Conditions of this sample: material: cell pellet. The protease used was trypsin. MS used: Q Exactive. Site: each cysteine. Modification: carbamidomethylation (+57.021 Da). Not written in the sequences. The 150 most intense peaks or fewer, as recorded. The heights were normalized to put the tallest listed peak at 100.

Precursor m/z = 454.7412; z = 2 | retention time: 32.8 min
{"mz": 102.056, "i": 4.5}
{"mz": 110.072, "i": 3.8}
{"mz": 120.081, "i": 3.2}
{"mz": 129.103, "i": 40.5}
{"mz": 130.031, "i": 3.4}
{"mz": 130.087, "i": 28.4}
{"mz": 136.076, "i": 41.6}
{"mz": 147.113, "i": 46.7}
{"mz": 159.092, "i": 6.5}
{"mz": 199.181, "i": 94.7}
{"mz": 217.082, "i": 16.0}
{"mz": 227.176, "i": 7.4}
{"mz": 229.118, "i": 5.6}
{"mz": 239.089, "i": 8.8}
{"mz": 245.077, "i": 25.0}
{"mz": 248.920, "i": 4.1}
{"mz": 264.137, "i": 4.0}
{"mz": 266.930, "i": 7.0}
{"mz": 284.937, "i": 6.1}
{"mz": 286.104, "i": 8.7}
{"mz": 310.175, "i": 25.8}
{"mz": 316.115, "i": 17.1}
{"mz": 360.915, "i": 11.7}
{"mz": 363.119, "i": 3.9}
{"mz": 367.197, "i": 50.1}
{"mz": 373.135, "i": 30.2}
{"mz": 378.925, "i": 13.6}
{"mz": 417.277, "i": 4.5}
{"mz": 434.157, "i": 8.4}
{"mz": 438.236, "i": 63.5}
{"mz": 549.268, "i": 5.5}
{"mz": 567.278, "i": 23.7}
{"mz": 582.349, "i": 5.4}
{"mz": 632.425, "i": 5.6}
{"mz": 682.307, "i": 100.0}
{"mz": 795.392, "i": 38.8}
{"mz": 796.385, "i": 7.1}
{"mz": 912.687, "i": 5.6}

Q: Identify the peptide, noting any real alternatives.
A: LLDEAGYK [confident]

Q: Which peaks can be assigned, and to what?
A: y6 (682.31), a2 (199.18), y4 (438.24), y3 (367.20), y1 (147.11), imm(Y) (136.08), y1-H2O (129.10), y7 (795.39), int DEAG (373.14), y1-NH3 (130.09), y2 (310.18), int DE (245.08), y5 (567.28), int DEA (316.12), int DE-CO (217.08), b2 (227.18), int LD (229.12), y5-H2O (549.27), imm(E) (102.06)

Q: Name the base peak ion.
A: Assignment for m/z 682.307: y6, i.e. the last 6 residues (DEAGYK), charge 1+.

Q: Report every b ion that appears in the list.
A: b2.